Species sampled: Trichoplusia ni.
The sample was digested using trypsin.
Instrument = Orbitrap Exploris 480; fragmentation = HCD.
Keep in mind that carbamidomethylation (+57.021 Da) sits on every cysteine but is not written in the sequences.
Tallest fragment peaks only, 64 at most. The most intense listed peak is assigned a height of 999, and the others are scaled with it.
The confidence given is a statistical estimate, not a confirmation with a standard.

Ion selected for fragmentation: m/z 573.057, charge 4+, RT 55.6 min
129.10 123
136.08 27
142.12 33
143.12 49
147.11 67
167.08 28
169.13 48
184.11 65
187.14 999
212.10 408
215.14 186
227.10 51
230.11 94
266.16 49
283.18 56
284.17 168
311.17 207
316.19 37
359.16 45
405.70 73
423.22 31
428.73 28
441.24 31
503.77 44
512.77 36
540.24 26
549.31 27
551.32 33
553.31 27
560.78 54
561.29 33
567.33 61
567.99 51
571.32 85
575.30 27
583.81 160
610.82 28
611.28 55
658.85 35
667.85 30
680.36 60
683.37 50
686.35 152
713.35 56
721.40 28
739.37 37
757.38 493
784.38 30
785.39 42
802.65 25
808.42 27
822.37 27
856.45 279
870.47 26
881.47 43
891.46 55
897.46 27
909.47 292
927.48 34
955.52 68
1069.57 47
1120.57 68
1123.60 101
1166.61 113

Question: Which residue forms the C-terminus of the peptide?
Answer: K, that is, lysine.

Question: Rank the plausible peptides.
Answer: TITQEKPEPVPNVVADSTVHK, 0.99

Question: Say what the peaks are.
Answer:
- 129.10: y1-18
- 147.11: y1
- 184.11: internal PN-28
- 187.14: a2
- 212.10: internal PN
- 215.14: b2
- 227.10: internal PE
- 230.11: internal TQ
- 266.16: y2-18
- 284.17: y2
- 311.17: internal VPN
- 316.19: b3
- 359.16: internal TQE
- 423.22: internal PEPV
- 428.73: y8^2
- 503.77: b9-18^2
- 512.77: b9^2
- 553.31: y5-18
- 571.32: y5
- 575.30: y11-17^2
- 583.81: y11^2
- 658.85: b12-18^2
- 667.85: b12^2
- 683.37: b6-18
- 686.35: y6
- 739.37: y7-18
- 757.38: y7
- 856.45: y8
- 909.47: b8-18
- 927.48: b8
- 955.52: y9
- 1069.57: y10
- 1123.60: b10
- 1166.61: y11

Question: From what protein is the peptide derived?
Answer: Titin homolog (LOC113500926, A0A7E5WB68), residues 928 to 948.

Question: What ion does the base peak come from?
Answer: m/z 187.14: a2, the first 2 residues (TI), charge 1+, minus CO.